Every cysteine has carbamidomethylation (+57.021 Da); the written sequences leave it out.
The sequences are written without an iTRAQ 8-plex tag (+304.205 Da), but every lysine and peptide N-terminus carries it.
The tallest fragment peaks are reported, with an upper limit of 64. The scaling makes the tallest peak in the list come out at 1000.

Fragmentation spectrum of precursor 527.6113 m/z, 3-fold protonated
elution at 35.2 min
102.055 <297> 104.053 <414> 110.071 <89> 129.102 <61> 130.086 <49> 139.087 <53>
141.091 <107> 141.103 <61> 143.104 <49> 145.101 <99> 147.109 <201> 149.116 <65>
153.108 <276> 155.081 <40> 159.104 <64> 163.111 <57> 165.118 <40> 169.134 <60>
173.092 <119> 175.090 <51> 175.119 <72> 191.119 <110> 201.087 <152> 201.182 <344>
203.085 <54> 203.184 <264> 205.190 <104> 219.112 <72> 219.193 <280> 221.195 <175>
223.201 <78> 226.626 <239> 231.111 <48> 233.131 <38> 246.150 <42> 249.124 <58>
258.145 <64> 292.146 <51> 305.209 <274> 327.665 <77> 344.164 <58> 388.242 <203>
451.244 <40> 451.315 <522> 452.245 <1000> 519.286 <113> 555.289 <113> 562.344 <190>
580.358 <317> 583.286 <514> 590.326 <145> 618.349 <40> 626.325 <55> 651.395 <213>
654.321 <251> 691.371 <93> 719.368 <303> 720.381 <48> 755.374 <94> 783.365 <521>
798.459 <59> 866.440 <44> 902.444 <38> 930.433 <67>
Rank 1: M[Oxidation]MAEFAEK (0.98)
Mods: oxidation on M1 | Formula: C55[13C]14H113N15[15N]2O20S2 | Theoretical neutral mass: 1579.8200 Da | Share of listed intensity explained: 61% | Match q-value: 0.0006 | Species: Capra hircus | Order taken from the database: none
Interpreted peaks: {"y1 +K": 451.315, "y2 +E": 580.358, "y3 +A": 651.395, "y4 +F": 798.459, "b1 +M[Oxidation]": 452.245, "b2 +M": 583.286, "b3 +A": 654.321, "b4 +E": 783.365, "b5 +F": 930.433, "y2-H2O": 562.344, "b2-CH4SO": 519.286, "b3-CH4SO": 590.326, "b4-CH4SO": 719.368, "b5-CH4SO": 866.440, "a2": 555.289, "a3": 626.325, "a4": 755.374, "AE-CO internal": 173.092, "MA-CO internal": 175.090, "FA-CO internal": 191.119, "AE internal": 201.087, "MA internal": 203.085, "FA internal": 219.112, "Imm-E": 102.055, "Imm-M": 104.053, "whole tag": 305.209}

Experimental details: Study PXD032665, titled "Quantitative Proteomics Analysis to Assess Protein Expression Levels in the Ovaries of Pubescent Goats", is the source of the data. Taxon: Capra hircus. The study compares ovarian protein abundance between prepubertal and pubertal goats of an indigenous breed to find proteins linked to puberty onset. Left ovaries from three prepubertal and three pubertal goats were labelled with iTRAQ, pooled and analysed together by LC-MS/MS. Protease: trypsin. Data acquired on Q Exactive HF.